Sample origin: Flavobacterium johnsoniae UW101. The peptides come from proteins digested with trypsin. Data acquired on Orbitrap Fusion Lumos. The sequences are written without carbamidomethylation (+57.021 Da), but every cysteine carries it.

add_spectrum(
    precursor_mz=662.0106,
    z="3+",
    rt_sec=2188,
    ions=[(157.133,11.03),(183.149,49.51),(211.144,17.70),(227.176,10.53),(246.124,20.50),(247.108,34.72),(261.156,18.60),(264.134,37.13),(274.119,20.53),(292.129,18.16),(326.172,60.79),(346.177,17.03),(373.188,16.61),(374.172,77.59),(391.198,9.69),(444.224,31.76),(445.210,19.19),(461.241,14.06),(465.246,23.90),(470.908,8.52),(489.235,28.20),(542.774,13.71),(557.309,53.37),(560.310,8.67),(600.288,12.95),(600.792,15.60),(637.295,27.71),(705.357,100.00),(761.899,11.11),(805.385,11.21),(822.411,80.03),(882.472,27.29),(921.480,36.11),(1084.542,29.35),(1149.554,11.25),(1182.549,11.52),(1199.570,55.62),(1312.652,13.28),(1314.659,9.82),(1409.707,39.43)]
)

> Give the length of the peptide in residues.
Residue count: 18.

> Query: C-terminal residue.
K, that is, lysine.

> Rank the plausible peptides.
QYVAIPIDYVGKGDGFNK (0.99)

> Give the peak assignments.
IP-CO internal 183.15
IP internal 211.14
y2+ 261.16
a2+ 264.13
b2-H2O+ 274.12
b2+ 292.13
PID internal 326.17
b3-H2O+ 373.19
b3-NH3+ 374.17
b3+ 391.20
b4-H2O+ 444.22
b4-NH3+ 445.21
y9++ 461.24
y4+ 465.25
PIDY internal 489.24
y10++ 542.77
b5-H2O+ 557.31
y11++ 600.29
y11++ isotope 600.79
y6+ 637.30
y13++ 705.36
y14++ 761.90
y8-NH3+ 805.39
y8+ 822.41
b8-H2O+ 882.47
y9+ 921.48
y10+ 1084.54
y11-NH3+ 1182.55
y11+ 1199.57
y12+ 1312.65
y13+ 1409.71